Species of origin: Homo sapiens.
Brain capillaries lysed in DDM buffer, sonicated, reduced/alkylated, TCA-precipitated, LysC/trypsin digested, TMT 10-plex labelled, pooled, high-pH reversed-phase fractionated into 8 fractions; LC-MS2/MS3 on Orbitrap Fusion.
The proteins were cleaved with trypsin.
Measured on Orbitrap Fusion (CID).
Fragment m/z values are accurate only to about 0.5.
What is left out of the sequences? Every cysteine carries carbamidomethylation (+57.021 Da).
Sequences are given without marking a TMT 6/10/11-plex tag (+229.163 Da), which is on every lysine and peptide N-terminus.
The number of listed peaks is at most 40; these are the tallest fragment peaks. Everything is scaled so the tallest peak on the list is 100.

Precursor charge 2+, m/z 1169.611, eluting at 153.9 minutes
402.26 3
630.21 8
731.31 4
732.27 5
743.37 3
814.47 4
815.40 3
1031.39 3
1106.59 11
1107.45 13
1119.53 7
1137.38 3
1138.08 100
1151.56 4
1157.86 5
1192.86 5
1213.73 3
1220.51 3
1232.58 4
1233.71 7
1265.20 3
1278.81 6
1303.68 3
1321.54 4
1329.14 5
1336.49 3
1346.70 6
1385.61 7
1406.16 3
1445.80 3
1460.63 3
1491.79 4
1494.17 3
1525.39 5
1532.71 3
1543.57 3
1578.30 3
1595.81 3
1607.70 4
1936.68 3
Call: ALSEIAGM[Oxidation]TLPYDTLDQVR - 90%
PTMs: oxidation on M8
Intensity explained: 21%
From protein: NADH-ubiquinone oxidoreductase 75 kDa subunit, mitochondrial (NDUFS1, P28331)
Organism: Homo sapiens
Interpreted peaks:
402.26	y3
630.21	y5 or b4
731.31	y6
743.37	b5
814.47	b6
815.40	b6 isotope
1106.59	y9
1119.53	b9
1232.58	b10
1303.68	y11-NH3
1595.81	y14
1607.70	b13